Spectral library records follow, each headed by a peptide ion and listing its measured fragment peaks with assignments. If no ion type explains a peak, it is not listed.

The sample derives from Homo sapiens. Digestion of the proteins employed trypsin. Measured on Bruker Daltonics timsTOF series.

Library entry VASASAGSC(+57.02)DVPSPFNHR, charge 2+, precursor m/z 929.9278
1) 258.148:44 <b3>
2) 459.257:91 <a6>
3) 462.165:46 <internal SC(+57.02)DV>
4) 469.246:54 <b6-H2O>
5) 487.253:91 <b6>
6) 544.262:93 <b7>
7) 631.315:54 <b8>
8) 670.348:109 <y5>
9) 722.322:57 <y13++>
10) 757.378:63 <y6>
11) 837.400:62 <y7-NH3>
12) 844.868:120 <y16++>
13) 854.425:999 <y7>
14) 906.347:45 <b10>
15) 920.938:49 <parent-H2O++>
16) 921.424:350 <parent-NH3++>
17) 953.492:128 <y8>
18) 1443.654:45 <y13>
Chance of being right: 0.99